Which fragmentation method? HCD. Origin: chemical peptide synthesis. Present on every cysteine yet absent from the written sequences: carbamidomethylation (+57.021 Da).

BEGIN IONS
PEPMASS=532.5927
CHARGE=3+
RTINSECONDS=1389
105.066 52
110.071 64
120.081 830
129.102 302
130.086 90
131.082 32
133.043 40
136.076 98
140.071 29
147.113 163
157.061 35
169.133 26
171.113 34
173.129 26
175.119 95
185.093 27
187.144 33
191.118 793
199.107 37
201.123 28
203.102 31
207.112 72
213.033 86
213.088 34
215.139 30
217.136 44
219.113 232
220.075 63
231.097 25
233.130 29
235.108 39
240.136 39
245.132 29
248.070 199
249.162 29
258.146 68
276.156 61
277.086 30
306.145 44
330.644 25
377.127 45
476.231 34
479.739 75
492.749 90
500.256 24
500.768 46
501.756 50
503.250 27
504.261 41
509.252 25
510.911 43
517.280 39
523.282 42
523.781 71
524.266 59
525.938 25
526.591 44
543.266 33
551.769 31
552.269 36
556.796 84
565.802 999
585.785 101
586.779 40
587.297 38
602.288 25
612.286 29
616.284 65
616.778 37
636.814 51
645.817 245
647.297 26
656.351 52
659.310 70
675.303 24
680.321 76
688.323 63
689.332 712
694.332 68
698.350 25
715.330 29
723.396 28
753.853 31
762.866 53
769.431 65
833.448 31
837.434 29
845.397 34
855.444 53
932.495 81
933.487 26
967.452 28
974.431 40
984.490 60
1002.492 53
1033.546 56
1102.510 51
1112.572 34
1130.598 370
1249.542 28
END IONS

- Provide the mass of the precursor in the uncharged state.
  Applying (m/z − 1.00728) × 3 yields 1594.756 Da.

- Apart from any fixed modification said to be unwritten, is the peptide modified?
  No, none to report.

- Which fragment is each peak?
  y9(2+) 565.802
immonium F 120.081
a2 191.118
y11(2+) 689.332
y9 1130.598
y1-18 129.102
y10(2+) 645.817
b2 219.113
internal SC 248.070
y1 147.113
immonium Y 136.076
y1-17 130.086
y9-18(2+) 556.796
y7 932.495
y11-18(2+) 680.321
y3(2+) 207.112
y2-18 258.146
y6 769.431
immonium H 110.071
internal SC-28 220.075
y2 276.156
y8 1033.546
y12(2+) 762.866
y5 656.351
y10-18(2+) 636.814
prec-18(3+) 526.591
b3 306.145
immonium C(cam) 133.043
y8(2+) 517.280
internal FS 235.108
internal PT 199.107
internal PT-28 171.113

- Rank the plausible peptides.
  AFSCPTYLRSHEK (prob. 99%)

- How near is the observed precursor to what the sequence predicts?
  The calculated m/z is 532.5927, so the error is 0.0 ppm.

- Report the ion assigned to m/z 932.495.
  The peak at m/z 932.495 is y7: the last 7 residues (YLRSHEK), charge 1+.